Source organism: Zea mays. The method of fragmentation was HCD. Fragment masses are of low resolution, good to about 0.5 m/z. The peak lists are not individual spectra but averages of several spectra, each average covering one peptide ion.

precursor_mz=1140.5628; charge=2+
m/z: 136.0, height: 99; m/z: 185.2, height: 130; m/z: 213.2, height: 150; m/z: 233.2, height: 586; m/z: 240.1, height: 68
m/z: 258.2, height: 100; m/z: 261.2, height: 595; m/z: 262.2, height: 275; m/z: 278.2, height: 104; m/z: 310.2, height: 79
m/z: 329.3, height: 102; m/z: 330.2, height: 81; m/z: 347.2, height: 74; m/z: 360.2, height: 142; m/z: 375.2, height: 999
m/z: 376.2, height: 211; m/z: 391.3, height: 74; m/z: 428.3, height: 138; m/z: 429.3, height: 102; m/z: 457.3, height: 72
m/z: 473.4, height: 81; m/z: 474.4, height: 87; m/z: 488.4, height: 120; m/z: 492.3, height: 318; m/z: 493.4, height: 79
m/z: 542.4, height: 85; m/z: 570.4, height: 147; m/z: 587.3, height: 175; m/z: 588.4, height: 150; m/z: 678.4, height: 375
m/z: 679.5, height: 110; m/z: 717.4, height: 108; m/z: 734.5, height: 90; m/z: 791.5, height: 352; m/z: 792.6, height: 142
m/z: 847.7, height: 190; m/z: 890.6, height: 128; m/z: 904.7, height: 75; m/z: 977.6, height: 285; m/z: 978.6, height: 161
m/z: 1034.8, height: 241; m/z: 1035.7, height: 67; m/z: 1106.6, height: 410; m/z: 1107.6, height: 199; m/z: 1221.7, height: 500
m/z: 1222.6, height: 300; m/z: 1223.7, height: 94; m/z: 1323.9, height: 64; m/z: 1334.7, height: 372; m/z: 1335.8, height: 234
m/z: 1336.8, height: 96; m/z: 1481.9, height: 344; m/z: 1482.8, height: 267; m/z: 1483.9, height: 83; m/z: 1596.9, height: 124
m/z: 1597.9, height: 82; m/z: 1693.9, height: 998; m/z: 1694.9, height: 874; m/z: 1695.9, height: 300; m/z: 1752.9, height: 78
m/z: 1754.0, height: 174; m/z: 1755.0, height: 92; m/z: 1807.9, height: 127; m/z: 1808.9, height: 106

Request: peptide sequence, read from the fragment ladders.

With a charge of 2+, the precursor at m/z 1140.5628 amounts to 2279.111 Da as a neutral molecule.

The y ions, taken from the C-terminus, build up from water plus a proton (19.018):
y? 391.3: +372.3 = tentatively W + W
y? 492.3: +101.0 = T
y? 678.4: +186.1 = W
y? 791.5: +113.1 = L/I
y? 890.6: +99.1 = V
y? 977.6: +87.0 = S
y? 1106.6: +129.0 = E
y? 1221.7: +115.1 = D
y? 1334.7: +113.0 = L/I
y? 1481.9: +147.2 = F
y? 1596.9: +115.0 = D
y? 1693.9: +97.0 = P
y? 1807.9: +114.0 = N
Gap from the last y ion to MH+: 472.2 = an unresolved gap

b series | from N-terminus | start H+ (1.007):
b2 213.2: +212.2 = a gap, perhaps D + P, or L/I + V
b3 310.2: +97.0 = P
b4 473.4: +163.2 = Y
b5 587.3: +113.9 = N

Combined: [gap 212.2]PYNPDFLDESVLWT[gap 372.3]. These steps give only the mass of each gap. Mass does not tell L from I, so L stands for either.

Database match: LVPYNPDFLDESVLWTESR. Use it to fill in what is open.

LV accounts for the 212.2 gap (calc. 212.152).
ESR accounts for the 372.3 gap (calc. 372.176).
The peptide's calculated mass is 2279.111 Da.

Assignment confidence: very high, 99%
Explained peaks: 185.2 (a2), 213.2 (b2), 310.2 (b3), 391.3 (y3), 473.4 (b4), 474.4 (y4-H2O), 492.3 (y4), 493.4 (y4 isotope), 570.4 (b5-NH3), 587.3 (b5), 678.4 (y5), 679.5 (y5 isotope), 791.5 (y6), 792.6 (y6 isotope), 847.7 (y14^2), 890.6 (y7), 904.7 (y15^2), 977.6 (y8), 978.6 (y8 isotope), 1034.8 (y17^2), 1106.6 (y9), 1107.6 (y9 isotope), 1221.7 (y10), 1222.6 (y10 isotope), 1334.7 (y11), 1335.8 (y11 isotope), 1481.9 (y12), 1482.8 (y12 isotope), 1596.9 (y13), 1597.9 (y13 isotope), 1693.9 (y14), 1694.9 (y14 isotope), 1807.9 (y15), 1808.9 (y15 isotope)